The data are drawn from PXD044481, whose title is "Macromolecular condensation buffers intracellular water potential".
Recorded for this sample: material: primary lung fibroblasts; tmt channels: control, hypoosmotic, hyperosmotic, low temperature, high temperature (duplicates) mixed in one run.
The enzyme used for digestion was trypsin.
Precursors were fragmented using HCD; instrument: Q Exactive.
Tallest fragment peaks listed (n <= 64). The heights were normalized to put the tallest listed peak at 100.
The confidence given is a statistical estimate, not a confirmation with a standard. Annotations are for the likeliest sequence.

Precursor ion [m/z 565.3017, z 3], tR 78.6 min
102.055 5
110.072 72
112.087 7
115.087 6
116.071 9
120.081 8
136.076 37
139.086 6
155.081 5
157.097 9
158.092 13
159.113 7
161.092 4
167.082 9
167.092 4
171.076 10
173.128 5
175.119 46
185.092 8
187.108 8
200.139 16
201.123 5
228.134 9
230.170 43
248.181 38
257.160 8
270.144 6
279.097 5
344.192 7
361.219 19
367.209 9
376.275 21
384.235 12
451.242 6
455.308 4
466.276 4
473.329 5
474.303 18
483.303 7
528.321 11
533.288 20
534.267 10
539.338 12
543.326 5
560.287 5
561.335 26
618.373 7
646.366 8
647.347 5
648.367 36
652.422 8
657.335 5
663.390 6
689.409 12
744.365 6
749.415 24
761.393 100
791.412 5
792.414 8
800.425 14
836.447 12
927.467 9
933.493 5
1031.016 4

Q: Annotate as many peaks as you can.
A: 761.39: b6 | 175.12: y1 | 136.08: immonium Y | 648.37: y6 | 561.34: y5 | 749.42: y7 | 361.22: y3 | 474.30: y4 | 200.14: a2 | 158.09: y1-NH3 | 384.24: b3 | 836.45: y8 | 534.27: internal-RVYD | 367.21: b3-NH3 | 167.08: internal-PS-H2O | 927.47: b8-H2O | 228.13: b2 | 157.10: internal-PS-CO | 187.11: internal-SV | 185.09: internal-PS | 646.37: b5 | 257.16: y2-NH3 | 112.09: immonium R-NH3 | 159.11: internal-SV-CO | 483.30: b4 | 618.37: a5 | 344.19: y3-NH3 | 744.37: b6-NH3 | 543.33: y5-H2O | 173.13: internal-SL-CO | 201.12: internal-SL | 933.49: y9 | 279.10: internal-YD | 455.31: a4 | 466.28: b4-NH3

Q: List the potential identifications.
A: NLRVYDPSTSSLSVR
Confidence: very high, 99%

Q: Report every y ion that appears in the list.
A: y1, y3, y4, y5, y6, y7, y8 and y9.

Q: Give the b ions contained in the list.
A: b2, b3, b4, b5 and b6.

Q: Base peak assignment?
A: That peak, m/z 761.393, is b6: the first 6 residues (NLRVYD), charge 1+.

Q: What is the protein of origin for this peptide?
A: Collagen alpha-1(XII) chain (Col12a1, Q60847), residues 1851 to 1865.